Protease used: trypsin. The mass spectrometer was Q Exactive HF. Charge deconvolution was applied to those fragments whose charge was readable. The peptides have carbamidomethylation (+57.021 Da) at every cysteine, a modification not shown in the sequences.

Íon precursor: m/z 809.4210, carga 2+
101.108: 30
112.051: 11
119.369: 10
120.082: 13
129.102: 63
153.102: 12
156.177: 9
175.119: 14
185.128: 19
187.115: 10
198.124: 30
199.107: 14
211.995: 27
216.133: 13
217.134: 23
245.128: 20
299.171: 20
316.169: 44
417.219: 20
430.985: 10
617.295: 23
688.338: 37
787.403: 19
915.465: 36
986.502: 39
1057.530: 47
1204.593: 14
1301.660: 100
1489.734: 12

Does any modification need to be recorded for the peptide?
No, there is none to report.

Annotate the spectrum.
- 1301.660: y13
- 1057.530: y11
- 986.502: y10
- 688.338: y7
- 915.465: y9
- 198.124: b2-H2O
- 101.108: a1
- 617.295: y6
- 217.134: internal PF-CO
- 417.219: y4
- 245.128: internal PF
- 299.171: b3-H2O
- 787.403: y8
- 1204.593: y12
- 175.119: y1
- 199.107: b2-NH3
- 120.082: immonium F
- 216.133: b2
- 1489.734: y15

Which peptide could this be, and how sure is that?
KSTPFAAQVAAENAGR
Conf.: 0.99
Also possible: none

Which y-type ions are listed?
y1, y4, y6, y7, y8, y9, y10, y11, y12, y13 and y15.

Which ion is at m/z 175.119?
What appears at m/z 175.119 is y1, namely the last residue (R), charge 1+.

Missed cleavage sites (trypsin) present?
The enzyme failed to cut after K1, giving a count of 1.

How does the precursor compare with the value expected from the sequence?
Calculated m/z: 809.4208; error: +0.2 ppm.